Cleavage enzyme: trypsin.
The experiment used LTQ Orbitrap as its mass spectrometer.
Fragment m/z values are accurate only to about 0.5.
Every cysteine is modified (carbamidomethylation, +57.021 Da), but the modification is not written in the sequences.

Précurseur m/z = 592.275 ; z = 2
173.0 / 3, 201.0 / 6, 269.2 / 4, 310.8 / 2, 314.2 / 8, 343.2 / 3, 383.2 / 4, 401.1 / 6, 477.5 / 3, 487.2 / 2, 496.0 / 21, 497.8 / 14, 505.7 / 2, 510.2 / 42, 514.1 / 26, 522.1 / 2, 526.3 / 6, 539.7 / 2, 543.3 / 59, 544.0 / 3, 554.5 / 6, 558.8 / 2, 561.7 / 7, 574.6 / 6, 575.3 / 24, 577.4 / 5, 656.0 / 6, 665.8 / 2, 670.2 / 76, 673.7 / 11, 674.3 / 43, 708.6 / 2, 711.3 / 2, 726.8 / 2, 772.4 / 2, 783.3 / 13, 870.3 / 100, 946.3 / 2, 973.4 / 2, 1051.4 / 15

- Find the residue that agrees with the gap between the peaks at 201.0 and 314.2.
  A difference of 113.2 is observed; it matches leucine or isoleucine (L/I), residue mass 113.1.

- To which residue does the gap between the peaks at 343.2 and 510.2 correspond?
  Between the peaks lies a gap of 167.0, matching serine (S) with phosphorylation, for which the residue mass is 167.0.

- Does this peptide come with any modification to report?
  Yes. On the peptide: phosphorylation on S7.

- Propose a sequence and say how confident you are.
  - SLISICS(ph)PLGG, confident, 99%

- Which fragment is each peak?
  173.0	a2+
201.0	b2+
314.2	b3+
343.2	y4+
383.2	b4-H2O+
401.1	b4+
510.2	y5+
514.1	b5+
543.3	precursor-H3PO4++
670.2	y6+
674.3	b6+
772.4	y8-H3PO4+
783.3	y7+
870.3	y8+
1051.4	b9+

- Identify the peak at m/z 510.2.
  Peak at m/z 510.2, assigned y5+: the last 5 residues (SPLGG), charge 1+.

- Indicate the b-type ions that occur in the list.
  b2, b3, b4, b5, b6 and b9.

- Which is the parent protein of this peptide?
  Cyclin-dependent kinase-like protein (At1g12330, Q9LNB2), residues 495 to 505.

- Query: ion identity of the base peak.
  The peak at m/z 870.3 comes from y8+, that is, the last 8 residues (SICSPLGG), charge 1+.